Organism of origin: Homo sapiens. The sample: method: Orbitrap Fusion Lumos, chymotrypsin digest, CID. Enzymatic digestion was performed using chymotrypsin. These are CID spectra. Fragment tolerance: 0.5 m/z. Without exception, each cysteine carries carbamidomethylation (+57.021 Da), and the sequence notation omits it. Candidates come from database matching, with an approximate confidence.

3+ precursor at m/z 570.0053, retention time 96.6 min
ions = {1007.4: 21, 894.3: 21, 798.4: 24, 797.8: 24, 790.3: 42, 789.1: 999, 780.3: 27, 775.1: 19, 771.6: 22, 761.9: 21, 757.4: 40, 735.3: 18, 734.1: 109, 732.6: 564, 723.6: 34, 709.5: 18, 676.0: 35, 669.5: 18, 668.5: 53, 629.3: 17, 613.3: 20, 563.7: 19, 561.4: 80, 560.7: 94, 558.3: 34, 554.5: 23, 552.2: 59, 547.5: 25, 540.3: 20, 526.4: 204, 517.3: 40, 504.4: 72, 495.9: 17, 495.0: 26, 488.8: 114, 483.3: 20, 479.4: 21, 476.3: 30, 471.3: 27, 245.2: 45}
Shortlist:
1. LQKLPEEIQRDILL: 0.99
Mods: none; Explained intensity: 71%; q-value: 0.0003; From protein: Mannosyl-oligosaccharide 1,2-alpha-mannosidase IA (MAN1A1, P33908)
Fragment assignments:
  789.1 b13 2+
  732.6 b12 2+
  526.4 b13 3+ or y13-H2O 3+
  488.8 b12 3+
  734.1 y12 2+
  245.2 y2
  757.4 y6
  676.0 b11 2+
  476.3 b8 2+
  540.3 b9 2+
  613.3 y10 2+
  483.3 b4
  709.5 b6